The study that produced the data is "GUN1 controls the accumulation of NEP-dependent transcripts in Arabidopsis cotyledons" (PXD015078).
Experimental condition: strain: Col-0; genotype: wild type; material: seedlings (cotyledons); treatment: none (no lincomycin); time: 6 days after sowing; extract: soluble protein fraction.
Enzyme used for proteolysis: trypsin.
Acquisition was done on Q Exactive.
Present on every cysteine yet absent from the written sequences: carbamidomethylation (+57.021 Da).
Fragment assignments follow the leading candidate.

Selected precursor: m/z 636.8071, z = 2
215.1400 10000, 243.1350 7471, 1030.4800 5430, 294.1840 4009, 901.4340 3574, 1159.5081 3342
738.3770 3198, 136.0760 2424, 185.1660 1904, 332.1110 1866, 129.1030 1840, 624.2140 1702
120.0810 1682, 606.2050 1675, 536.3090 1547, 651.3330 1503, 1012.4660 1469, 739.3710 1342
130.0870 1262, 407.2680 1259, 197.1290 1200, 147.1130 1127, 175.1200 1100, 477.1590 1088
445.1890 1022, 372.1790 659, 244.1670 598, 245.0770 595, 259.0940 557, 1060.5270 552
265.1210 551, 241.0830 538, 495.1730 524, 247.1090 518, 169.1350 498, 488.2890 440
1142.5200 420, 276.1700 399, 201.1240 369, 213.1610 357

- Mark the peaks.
  immonium F	120.0810
y1-H2O	129.1030
y1-NH3	130.0870
immonium Y	136.0760
y1	147.1130
a2	215.1400
internal EE-H2O	241.0830
b2	243.1350
internal DE	245.0770
internal EE	259.0940
y2-H2O	276.1700
y2	294.1840
internal SDE	332.1110
b3	372.1790
y3	407.2680
internal EYSD	495.1730
y4	536.3090
y5	651.3330
y6	738.3770
y7	901.4340
y8-H2O	1012.4660
y8	1030.4800
y9	1159.5081

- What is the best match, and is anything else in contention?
  - IEEYSDEIFK	99%